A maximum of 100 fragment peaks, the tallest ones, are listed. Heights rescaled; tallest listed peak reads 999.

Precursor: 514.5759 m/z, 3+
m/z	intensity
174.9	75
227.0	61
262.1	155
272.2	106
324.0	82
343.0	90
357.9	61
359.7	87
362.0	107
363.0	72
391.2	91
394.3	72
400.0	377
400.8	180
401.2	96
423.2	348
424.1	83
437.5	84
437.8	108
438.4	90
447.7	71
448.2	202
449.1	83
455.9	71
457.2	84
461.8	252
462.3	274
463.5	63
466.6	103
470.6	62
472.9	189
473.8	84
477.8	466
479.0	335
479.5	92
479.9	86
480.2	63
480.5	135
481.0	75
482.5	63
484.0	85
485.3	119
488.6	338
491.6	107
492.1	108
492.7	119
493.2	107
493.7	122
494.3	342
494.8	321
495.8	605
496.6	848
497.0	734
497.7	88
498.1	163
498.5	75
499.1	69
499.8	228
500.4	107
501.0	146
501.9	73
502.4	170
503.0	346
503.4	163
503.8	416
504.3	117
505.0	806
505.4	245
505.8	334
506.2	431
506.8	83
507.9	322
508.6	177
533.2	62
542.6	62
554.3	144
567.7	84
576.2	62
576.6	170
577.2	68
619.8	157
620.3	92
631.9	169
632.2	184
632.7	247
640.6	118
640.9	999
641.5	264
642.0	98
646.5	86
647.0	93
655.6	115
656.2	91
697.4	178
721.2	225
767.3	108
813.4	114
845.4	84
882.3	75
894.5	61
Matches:
#1 TC[Carbamidomethyl]QEQKFNDMLK (99%)
Elemental formula: C64H104N18O22S2
Precursor error: +2.9 ppm
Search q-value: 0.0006
Measured neutral mass: 1540.706 Da
Fragment ions:
391.2 → y3
506.2 → y4
620.3 → y5
767.3 → y6
448.2 → y7++
640.9 → y10++
262.1 → b2
461.8 → b7++
576.2 → b9++

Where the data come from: Sample: Arabidopsis thaliana. Recorded for this sample: strain: Col-0; material: seedlings; time: 12 days growth; extract: Strep-Tactin affinity purification of TST-AGO1 complexes. The peptides come from proteins digested with trypsin. The fragmentation method was CID, and the measurements were made on Orbitrap Fusion. Expect fragment mass errors of up to 0.5 m/z.